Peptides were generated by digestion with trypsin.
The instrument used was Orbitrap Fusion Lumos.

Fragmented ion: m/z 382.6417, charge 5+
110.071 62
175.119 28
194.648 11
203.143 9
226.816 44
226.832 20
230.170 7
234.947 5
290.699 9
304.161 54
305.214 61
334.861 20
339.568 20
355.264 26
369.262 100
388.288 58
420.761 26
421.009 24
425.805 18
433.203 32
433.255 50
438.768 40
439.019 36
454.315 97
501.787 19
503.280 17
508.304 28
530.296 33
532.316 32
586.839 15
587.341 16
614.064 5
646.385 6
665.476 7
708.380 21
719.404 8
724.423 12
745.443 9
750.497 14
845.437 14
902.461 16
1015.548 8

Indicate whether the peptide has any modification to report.
Yes, a TMTpro tag on the N-terminus, a TMTpro tag on K1, a TMTpro tag on K5 and deamidation on Q6.

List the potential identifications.
(tmtpro)-K(tmtpro)LGHK(tmtpro)Q(deam)ER 0.99

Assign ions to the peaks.
imm. H 110.071
y1+ 175.119
y2+ 304.161
whole tag 305.214
y5+++ 334.861
b1++ 369.262
b2++ 425.805
y3+ 433.203
y4++ 433.255
b3++ 454.315
y5++ 501.787
y6++ 530.296
y7++ 586.839
y7++ M+1 587.341

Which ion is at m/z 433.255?
Ion y4++ is the peak at m/z 433.255: the last 4 residues (KQER), charge 2+.

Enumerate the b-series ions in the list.
b1, b2 and b3.

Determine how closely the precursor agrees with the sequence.
Taking 382.6418 as the calculated m/z, the error equals -0.3 ppm.